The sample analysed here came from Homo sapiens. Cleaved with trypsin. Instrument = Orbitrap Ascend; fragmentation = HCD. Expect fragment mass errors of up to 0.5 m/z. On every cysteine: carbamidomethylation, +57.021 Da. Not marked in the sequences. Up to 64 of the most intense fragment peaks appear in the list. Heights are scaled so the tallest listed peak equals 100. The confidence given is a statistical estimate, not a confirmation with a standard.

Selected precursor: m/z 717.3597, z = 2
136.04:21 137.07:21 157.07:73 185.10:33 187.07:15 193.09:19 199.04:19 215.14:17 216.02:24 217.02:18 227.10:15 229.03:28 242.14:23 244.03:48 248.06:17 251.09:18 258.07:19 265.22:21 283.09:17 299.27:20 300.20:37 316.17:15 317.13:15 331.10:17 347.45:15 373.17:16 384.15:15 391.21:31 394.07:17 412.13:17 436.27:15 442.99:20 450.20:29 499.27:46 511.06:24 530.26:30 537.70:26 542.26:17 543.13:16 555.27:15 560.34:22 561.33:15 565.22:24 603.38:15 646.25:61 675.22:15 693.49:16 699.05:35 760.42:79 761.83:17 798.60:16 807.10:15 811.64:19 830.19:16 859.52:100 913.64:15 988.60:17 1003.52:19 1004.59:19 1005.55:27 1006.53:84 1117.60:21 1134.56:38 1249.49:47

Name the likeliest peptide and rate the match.
ALDQFVNFSEQK[+8.0142] - near certain, 99%

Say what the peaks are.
{"157.07": "a(2)+", "185.10": "b(2)+", "265.22": "y(2)-H2O+", "283.09": "y(2)+", "300.20": "b(3)+", "412.13": "y(3)+", "499.27": "y(4)+", "646.25": "y(5)+", "760.42": "y(6)+", "859.52": "y(7)+", "1005.55": "b(9)-NH3+", "1006.53": "y(8)+", "1117.60": "y(9)-NH3+", "1134.56": "y(9)+", "1249.49": "y(10)+"}

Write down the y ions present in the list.
y2, y3, y4, y5, y6, y7, y8, y9 and y10.